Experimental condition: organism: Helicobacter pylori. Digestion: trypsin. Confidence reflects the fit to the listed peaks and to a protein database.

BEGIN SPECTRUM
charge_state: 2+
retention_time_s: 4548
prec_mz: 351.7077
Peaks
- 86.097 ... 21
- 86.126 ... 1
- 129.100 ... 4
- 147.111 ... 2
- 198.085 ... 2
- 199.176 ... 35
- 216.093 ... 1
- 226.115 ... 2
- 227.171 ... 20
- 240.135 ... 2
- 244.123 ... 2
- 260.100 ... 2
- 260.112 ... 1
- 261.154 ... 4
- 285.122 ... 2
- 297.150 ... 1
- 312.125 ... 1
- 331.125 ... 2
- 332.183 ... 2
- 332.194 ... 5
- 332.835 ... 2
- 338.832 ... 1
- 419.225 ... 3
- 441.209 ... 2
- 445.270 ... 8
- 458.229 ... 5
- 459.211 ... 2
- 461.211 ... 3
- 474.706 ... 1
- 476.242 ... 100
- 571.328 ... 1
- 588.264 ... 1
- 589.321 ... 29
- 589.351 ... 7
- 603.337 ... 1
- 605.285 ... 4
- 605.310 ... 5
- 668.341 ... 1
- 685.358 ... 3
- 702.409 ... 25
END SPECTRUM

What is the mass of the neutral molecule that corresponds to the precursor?
From (m/z − 1.00728) × 2 we get 701.401 Da.

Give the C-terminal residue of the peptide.
K, lysine.

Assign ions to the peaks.
147.111 = y1+; 261.154 = y2+; 332.194 = y3+; 419.225 = y4+; 476.242 = y5+; 589.321 = y6+; 227.171 = b2+; 129.100 = y1-H2O+; 244.123 = y2-NH3+; 458.229 = y5-H2O+; 459.211 = y5-NH3+; 571.328 = y6-H2O+; 199.176 = a2+; 702.409 = precursor+; 86.097 = imm L/I

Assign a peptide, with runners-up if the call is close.
1) LLGSANK (prob. 99%)

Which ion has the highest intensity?
That peak, m/z 476.242, is y5+: the last 5 residues (GSANK), charge 1+.

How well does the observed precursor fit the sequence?
Theoretical m/z 351.7109; mass error -9.0 ppm.